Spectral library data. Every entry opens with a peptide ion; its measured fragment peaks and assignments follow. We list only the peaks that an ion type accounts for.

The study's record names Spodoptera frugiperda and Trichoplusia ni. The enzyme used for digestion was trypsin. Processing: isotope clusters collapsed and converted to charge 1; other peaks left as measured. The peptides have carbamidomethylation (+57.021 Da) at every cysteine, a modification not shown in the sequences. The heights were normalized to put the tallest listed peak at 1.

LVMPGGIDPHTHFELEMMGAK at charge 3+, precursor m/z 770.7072
120.081 <0.053> (imm. F)
129.102 <0.089> (y1-H2O)
147.113 <0.105> (y1)
185.165 <0.513> (a2)
213.160 <0.698> (b2)
235.120 <0.122> (internal-PH)
275.173 <0.108> (y3)
406.213 <0.090> (y4)
440.214 <0.590> (internal-PGGID)
537.256 <0.074> (y5)
715.835 <0.289> (y12^2)
935.432 <0.502> (y17^2)
983.949 <0.400> (y18^2)
1055.491 <0.094> (y9)
1192.547 <0.077> (y10)
1293.604 <0.105> (y11)
1527.707 <1.000> (y13)
Reliability: 99%